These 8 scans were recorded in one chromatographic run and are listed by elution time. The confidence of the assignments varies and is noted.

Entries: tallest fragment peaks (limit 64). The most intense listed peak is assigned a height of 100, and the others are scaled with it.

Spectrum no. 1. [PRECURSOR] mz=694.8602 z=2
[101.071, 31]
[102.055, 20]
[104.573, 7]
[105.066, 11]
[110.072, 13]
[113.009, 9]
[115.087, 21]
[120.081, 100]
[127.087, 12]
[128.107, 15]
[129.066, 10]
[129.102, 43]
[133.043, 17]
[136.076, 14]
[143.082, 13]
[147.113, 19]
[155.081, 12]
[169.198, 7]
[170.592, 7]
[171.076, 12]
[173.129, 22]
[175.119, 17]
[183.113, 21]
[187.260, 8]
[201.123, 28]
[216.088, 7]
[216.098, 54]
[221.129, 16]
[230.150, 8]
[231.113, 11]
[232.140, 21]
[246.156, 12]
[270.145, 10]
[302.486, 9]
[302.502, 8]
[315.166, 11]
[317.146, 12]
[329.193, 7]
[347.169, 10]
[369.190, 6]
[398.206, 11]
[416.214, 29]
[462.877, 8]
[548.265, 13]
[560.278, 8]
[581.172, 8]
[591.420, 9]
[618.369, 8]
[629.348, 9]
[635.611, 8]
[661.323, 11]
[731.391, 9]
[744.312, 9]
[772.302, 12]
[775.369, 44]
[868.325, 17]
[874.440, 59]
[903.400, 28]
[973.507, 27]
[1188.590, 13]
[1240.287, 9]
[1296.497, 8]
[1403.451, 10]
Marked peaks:
y8+ 874.440
y7+ 775.369
imm. Q 101.071
b4+ 416.214
b2+ 201.123
y9+ 973.507
a2+ 173.129
b2-H2O+ 183.113
imm. E 102.055
y1+ 175.119
y11+ 1188.590
internal TSQ 317.146
y2+ 246.156
y6+ 661.323
b4-H2O+ 398.206
internal SQV 315.166
b3-H2O+ 270.145
y5+ 560.278
Assignment: VTSQVVNTANEAR (99%)
Modified residues: none
Elemental formula: C56H97N19O22
Share of listed intensity explained: 37%
Organism: Homo sapiens

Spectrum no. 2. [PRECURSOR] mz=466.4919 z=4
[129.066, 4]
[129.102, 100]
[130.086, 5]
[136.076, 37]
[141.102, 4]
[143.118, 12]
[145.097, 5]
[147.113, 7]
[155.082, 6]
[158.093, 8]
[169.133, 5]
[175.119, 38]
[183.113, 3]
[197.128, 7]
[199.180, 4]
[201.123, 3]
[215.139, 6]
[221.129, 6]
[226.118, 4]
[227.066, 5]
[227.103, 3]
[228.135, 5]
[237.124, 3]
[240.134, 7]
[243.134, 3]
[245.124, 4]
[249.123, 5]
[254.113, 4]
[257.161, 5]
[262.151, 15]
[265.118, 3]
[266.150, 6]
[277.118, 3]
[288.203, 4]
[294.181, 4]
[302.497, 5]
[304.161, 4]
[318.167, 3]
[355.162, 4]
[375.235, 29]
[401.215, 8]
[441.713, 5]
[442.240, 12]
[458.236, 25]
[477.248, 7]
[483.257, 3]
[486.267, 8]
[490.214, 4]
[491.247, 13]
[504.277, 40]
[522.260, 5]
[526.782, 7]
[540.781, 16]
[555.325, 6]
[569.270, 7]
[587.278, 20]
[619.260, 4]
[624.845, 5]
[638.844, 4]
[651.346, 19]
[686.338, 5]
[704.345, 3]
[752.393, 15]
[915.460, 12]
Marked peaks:
y1+ 175.119
y4+ 458.236
y5+ 587.278
b9++ 540.781
b8++ 491.247
y1-NH3+ 158.093
y3+ 401.215
y5-H2O+ 569.270
b7++ 441.713
y2+ 304.161
b11++ 638.844
Assignment: [Carbamidomethyl]-DRDGRPQVVPVEGPER (60%)

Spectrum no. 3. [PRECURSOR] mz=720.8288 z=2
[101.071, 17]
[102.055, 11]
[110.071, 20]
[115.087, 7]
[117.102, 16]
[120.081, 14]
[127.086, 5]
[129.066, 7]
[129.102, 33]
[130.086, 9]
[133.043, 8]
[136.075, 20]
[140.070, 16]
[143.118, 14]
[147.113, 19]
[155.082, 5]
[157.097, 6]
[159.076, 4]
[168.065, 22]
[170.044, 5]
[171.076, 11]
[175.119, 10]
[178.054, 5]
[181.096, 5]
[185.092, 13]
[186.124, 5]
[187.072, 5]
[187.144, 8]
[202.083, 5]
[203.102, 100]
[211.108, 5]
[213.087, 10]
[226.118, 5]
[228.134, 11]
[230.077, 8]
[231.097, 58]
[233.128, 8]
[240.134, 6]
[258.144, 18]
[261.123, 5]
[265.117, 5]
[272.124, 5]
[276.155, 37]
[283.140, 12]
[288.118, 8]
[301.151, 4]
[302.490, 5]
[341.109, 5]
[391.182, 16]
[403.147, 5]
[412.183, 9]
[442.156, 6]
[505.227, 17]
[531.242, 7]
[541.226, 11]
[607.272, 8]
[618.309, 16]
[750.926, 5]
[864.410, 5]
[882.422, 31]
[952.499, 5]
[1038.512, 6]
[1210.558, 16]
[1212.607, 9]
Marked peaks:
a2+ 203.102
b2+ 231.097
y2+ 276.155
y1-H2O+ 129.102
y7+ 882.422
imm. Y 136.075
y1+ 147.113
y2-H2O+ 258.144
y4+ 505.227
y3+ 391.182
y11+ 1210.558
y5+ 618.309
b6-H2O+ 541.226
imm. E 102.055
internal LN 228.134
b2-H2O+ 213.087
y1-NH3+ 130.086
b3+ 288.118
internal NN[Deamidated] 230.077
y9+ 1038.512
b5-H2O+ 442.156
internal GV 157.097
internal YT 265.117
internal EG 187.072
b4+ 403.147
y7-H2O+ 864.410
internal DGV 272.124
internal NN[Deamidated]-CO 202.083
internal EG-CO 159.076
Assignment: TEGDGVYTLNN[Deamidated]EK (99%)
Modified residues: deamidation on N11
Elemental formula: C60H93N15O26
Share of listed intensity explained: 62%
Organism: Homo sapiens

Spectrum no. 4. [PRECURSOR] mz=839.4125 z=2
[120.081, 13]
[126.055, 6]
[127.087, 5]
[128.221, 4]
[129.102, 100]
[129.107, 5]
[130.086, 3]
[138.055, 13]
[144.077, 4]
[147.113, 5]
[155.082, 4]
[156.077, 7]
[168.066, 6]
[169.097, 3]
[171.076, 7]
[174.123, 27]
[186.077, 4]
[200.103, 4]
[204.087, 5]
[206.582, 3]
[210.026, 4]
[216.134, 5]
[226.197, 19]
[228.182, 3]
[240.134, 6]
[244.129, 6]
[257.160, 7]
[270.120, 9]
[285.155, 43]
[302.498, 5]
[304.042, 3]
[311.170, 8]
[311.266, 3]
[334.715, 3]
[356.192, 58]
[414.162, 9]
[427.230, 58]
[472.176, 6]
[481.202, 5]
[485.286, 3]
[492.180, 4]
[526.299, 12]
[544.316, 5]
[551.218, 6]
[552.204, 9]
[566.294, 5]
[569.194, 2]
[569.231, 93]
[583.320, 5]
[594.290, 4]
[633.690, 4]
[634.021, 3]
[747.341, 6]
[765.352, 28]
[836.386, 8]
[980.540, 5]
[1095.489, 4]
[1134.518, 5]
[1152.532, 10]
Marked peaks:
a1+ 129.102
y5+ 569.231
b4+ 427.230
b3+ 356.192
b2+ 285.155
y7+ 765.352
b5+ 526.299
y12+ 1152.532
y5-NH3+ 552.204
internal PSDN 414.162
y2+ 270.120
y8+ 836.386
a2+ 257.160
y1+ 156.077
internal AAP 240.134
y4+ 472.176
y5-H2O+ 551.218
y7-H2O+ 747.341
y12-H2O+ 1134.518
b6-NH3+ 566.294
b6+ 583.320
internal QA 200.103
internal AP 169.097
Assignment: [Carbamidomethyl]-VQAAVGTSAAPVPSDNH (75%)

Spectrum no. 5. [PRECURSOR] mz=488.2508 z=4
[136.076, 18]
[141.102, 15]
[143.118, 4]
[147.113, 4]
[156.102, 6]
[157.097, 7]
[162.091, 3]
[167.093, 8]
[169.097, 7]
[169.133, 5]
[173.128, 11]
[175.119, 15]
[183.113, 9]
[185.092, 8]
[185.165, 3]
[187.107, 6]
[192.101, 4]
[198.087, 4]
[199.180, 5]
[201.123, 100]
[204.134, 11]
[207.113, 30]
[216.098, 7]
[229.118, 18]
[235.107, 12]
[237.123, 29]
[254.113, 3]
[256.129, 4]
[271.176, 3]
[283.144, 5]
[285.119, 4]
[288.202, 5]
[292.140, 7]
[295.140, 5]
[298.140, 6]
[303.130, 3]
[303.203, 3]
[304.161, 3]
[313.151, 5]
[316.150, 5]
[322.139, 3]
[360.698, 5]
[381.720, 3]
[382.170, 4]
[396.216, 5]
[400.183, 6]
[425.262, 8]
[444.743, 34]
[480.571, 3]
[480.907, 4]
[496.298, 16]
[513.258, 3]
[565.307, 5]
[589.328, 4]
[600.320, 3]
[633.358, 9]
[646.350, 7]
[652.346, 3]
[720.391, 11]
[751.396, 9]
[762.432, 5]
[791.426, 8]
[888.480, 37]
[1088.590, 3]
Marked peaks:
a2+ 201.123
y8+ 888.480
y8++ 444.743
internal SF-CO 207.113
b2+ 229.118
y4+ 496.298
y1+ 175.119
internal PA-CO 141.102
internal SF 235.107
y6+ 720.391
y5+ 633.358
y7+ 791.426
internal SP 185.092
y3+ 425.262
internal PA 169.097
internal SP-CO 157.097
internal SQ 216.098
b3-H2O+ 298.140
internal SPSQ 400.183
y6++ 360.698
internal PSQ-H2O 295.140
y2+ 288.202
y7++ 396.216
b3+ 316.150
internal PSQ 313.151
internal SQ-H2O 198.087
internal PAS 256.129
internal SQS-H2O 285.119
y2-NH3+ 271.176
y10+ 1088.590
y12++ 652.346
y11-NH3++ 600.320
internal SFS 322.139
internal SQS 303.130
Assignment: DLSFSPSQSLPASHAHLR (99%)
Modified residues: none
Elemental formula: C85H132N26O27
Share of listed intensity explained: 68%
Organism: Homo sapiens

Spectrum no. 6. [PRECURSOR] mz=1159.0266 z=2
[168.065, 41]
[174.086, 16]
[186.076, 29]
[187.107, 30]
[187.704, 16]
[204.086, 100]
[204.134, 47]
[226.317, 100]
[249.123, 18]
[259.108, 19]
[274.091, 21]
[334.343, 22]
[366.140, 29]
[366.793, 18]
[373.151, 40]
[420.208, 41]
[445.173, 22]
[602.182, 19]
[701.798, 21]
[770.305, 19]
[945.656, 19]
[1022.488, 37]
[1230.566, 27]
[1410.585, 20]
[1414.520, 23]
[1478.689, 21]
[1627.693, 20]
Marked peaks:
y1+ 204.134
y3+ 420.208
b3-H2O+ 373.151
y8+ 1022.488
y1-NH3+ 187.107
y10+ 1230.566
b4-NH3+ 445.173
y12+ 1478.689
b12+ 1410.585
b2-H2O+ 259.108
a2+ 249.123
Assignment: EFNAETFTFHADIC[Carbamidomethyl]TLSEK[Carbamidomethyl] (35%)

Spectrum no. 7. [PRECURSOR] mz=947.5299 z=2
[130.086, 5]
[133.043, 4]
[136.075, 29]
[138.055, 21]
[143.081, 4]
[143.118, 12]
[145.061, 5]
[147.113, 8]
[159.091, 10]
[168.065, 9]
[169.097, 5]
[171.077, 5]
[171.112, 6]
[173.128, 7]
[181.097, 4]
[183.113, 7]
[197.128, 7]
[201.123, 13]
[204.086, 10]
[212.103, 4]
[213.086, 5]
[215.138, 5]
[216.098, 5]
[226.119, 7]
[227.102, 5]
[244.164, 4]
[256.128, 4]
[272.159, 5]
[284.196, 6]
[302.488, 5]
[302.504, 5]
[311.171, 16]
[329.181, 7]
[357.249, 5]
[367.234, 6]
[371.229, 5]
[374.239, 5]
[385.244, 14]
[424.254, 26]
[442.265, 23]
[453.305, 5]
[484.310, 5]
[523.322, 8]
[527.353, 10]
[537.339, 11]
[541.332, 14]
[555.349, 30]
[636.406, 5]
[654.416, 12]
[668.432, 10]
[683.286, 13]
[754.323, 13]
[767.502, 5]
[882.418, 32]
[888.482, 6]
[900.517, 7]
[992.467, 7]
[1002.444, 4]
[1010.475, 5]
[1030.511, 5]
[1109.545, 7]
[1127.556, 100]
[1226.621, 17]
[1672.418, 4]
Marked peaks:
y10+ 1127.556
b6+ 555.349
b5-H2O+ 424.254
b5+ 442.265
y11+ 1226.621
internal EAK-H2O 311.171
internal IISA 385.244
internal PPETEE 683.286
a2+ 143.118
b6-H2O+ 537.339
a6+ 527.353
b7+ 668.432
y10-H2O+ 1109.545
internal EAK 329.181
b3+ 284.196
b2+ 171.112
internal ISA 272.159
y9+ 1030.511
b4+ 371.229
y3+ 374.239
b8+ 767.502
Assignment: GIISALLVPPETEEAKQV (99%)
Modified residues: none
Elemental formula: C85H144N20O28
Share of listed intensity explained: 49%
Organism: Homo sapiens

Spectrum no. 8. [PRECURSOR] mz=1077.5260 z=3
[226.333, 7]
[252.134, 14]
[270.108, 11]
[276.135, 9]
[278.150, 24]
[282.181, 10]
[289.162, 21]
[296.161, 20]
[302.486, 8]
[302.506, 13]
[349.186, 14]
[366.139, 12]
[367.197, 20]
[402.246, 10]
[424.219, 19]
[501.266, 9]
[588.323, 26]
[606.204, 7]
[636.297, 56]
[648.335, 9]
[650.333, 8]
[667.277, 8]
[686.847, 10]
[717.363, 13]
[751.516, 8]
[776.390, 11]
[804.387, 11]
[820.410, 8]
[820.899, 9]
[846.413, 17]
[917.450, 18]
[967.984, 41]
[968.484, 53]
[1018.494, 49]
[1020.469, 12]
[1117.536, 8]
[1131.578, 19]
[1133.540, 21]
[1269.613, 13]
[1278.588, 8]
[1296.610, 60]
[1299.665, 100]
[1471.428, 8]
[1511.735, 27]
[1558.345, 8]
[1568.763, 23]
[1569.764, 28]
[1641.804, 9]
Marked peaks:
y12+ 1299.665
b10+ 1296.610
y19++ isotope 968.484
y9+ 1018.494
y19++ 967.984
y15+ isotope 1569.764
y14+ 1511.735
y5+ 588.323
internal PPT-H2O 278.150
y15+ 1568.763
b9+ 1133.540
y3+ 289.162
internal PPT 296.161
internal PPTA 367.197
y10+ 1131.578
internal PPTAG 424.219
y8+ 917.450
y7+ 846.413
y6+ 717.363
b8+ 1020.469
b6+ 776.390
internal GPD 270.108
y4+ 402.246
internal PAL 282.181
b4+ 501.266
internal FQ 276.135
b5+ 648.335
b10-H2O+ 1278.588
y16++ 820.410
y12++ 650.333
Assignment: [Carbamidomethyl]-KSDLFQEDLYPPTAGPDPALTAEEWLGGR (40%); K[Carbamidomethyl]SDLFQEDLYPPTAGPDPALTAEEWLGGR (15%); KSD[Carbamidomethyl]LFQEDLYPPTAGPDPALTAEEWLGGR (10%)

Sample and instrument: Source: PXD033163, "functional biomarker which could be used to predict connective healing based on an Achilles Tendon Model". Organism: Homo sapiens. Pulverized tendon solubilized in urea/NaCl/ProteaseMAX with bead disruption, reduced, alkylated, trypsin digested overnight, C18 cleanup; C18 EASY-spray nanoLC on Ultimate 3000 with Q Exactive HF, data-dependent HCD; label-free quantification. Recorded for this sample: material: Achilles tendon biopsy; clinical group: acute Achilles tendon rupture; method: C18 nanoLC, Q Exactive HF, data-dependent HCD. Proteolytic enzyme: trypsin. The spectra were recorded with HCD fragmentation.